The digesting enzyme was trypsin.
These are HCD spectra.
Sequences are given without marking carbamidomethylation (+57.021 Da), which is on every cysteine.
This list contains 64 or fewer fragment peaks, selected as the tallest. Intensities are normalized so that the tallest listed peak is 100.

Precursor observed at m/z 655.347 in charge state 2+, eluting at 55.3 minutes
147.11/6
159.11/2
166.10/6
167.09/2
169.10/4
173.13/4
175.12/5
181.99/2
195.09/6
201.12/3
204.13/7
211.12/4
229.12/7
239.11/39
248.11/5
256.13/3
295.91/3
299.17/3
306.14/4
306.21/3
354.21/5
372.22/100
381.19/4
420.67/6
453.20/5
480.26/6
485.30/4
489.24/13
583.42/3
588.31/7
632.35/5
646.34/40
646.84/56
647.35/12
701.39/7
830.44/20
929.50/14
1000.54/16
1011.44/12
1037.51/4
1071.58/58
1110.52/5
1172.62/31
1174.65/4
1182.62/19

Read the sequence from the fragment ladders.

Precursor at m/z 655.347 and 2+, hence neutral mass 1308.679 Da.

y ladder (C-terminus first), start = water + proton (19.018):
y1 175.12: +156.10 = R
y(n) 489.24: +314.12 = a gap consistent with Q + W
y(n) 588.31: +99.07 = V
y(n) 701.39: +113.08 = L/I
y(n) 830.44: +129.05 = E
y(n) 929.50: +99.06 = V
y(n) 1000.54: +71.04 = A
y(n) 1071.58: +71.04 = A
y(n) 1172.62: +101.04 = T
Last y ion to whole peptide (MH+): 137.07 = H

From a start of one proton (1.007), the b ions read from the N-terminal end:
b2 239.11: +238.10 = a gap consistent with H + T
b4 381.19: +142.08 = possibly A + A
b5 480.26: +99.07 = V

From these steps alone: HTAAVELV[314.12]R. Mass does not tell L from I, so L stands for either.

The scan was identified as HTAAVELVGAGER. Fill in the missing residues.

GAGE accounts for the 314.12 gap (calc. 314.123).
Peptide mass: 1308.679 Da (calculated).

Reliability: 0.99
Interpreted peaks: 175.12 -> y1, 201.12 -> int(VE-CO), 211.12 -> a2, 229.12 -> int(VE), 239.11 -> b2, 381.19 -> b4, 480.26 -> b5, 489.24 -> y5, 588.31 -> y6, 646.34 -> precursor-H2O^2, 646.84 -> precursor-H2O^2+i, 701.39 -> y7, 830.44 -> y8, 929.50 -> y9, 1000.54 -> y10, 1071.58 -> y11, 1172.62 -> y12